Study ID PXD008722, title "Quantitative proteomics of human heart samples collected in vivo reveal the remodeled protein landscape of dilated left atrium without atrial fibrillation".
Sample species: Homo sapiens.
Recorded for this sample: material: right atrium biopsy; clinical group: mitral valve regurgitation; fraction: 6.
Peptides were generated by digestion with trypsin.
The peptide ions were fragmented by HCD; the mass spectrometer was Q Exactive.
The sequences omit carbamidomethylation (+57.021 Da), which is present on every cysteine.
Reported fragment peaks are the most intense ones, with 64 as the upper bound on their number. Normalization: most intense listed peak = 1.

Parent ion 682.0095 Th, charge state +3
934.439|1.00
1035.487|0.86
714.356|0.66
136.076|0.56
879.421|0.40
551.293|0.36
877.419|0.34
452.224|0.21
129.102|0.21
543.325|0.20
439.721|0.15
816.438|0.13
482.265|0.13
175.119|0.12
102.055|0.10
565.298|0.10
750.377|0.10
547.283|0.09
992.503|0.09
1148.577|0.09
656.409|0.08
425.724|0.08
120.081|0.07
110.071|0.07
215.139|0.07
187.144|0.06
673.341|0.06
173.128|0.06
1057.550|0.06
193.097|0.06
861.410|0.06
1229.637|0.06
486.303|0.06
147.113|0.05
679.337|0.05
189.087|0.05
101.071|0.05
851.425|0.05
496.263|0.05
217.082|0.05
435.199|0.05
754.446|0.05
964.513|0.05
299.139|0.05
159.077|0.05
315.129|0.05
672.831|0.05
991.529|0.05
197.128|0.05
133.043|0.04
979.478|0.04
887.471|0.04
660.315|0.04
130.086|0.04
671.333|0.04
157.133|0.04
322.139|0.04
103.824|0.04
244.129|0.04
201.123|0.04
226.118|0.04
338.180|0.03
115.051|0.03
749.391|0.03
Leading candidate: QPDKIGGAEITGYYVNYR (confident, 99%)
Theoretical neutral mass: 2043.0062 Da
Mass error: +0.3 ppm
Bond coverage: 10 of 17
Organism: Homo sapiens
Fragment matches:
934.439|1.00 [y7]
1035.487|0.86 [y8]
714.356|0.66 [y5]
136.076|0.56 [imm Y]
879.421|0.40 [b9-NH3]
551.293|0.36 [y4]
877.419|0.34 [y6]
452.224|0.21 [y3]
129.102|0.21 [unassigned]
543.325|0.20 [unassigned]
439.721|0.15 [b9-H2O++]
816.438|0.13 [unassigned]
482.265|0.13 [unassigned]
175.119|0.12 [y1]
102.055|0.10 [imm E]
565.298|0.10 [b5-NH3]
750.377|0.10 [b8-NH3]
547.283|0.09 [b11-NH3++]
992.503|0.09 [b10-NH3]
1148.577|0.09 [y9]
656.409|0.08 [unassigned]
425.724|0.08 [unassigned]
120.081|0.07 [unassigned]
110.071|0.07 [unassigned]
215.139|0.07 [IT internal]
187.144|0.06 [IT-CO internal]
673.341|0.06 [unassigned]
173.128|0.06 [unassigned]
1057.550|0.06 [unassigned]
193.097|0.06 [unassigned]
861.410|0.06 [unassigned]
1229.637|0.06 [unassigned]
486.303|0.06 [unassigned]
147.113|0.05 [unassigned]
679.337|0.05 [b7-NH3]
189.087|0.05 [unassigned]
101.071|0.05 [a1]
851.425|0.05 [unassigned]
496.263|0.05 [b10-H2O++]
217.082|0.05 [unassigned]
435.199|0.05 [y3-NH3]
754.446|0.05 [unassigned]
964.513|0.05 [unassigned]
299.139|0.05 [unassigned]
159.077|0.05 [TG internal]
315.129|0.05 [GGAE internal]
672.831|0.05 [unassigned]
991.529|0.05 [unassigned]
197.128|0.05 [IT-H2O internal]
133.043|0.04 [unassigned]
979.478|0.04 [unassigned]
887.471|0.04 [unassigned]
660.315|0.04 [unassigned]
130.086|0.04 [unassigned]
671.333|0.04 [unassigned]
157.133|0.04 [unassigned]
322.139|0.04 [TGY internal]
103.824|0.04 [unassigned]
244.129|0.04 [DK internal]
201.123|0.04 [unassigned]
226.118|0.04 [b2]
338.180|0.03 [y2]
115.051|0.03 [GG internal]
749.391|0.03 [b8-H2O]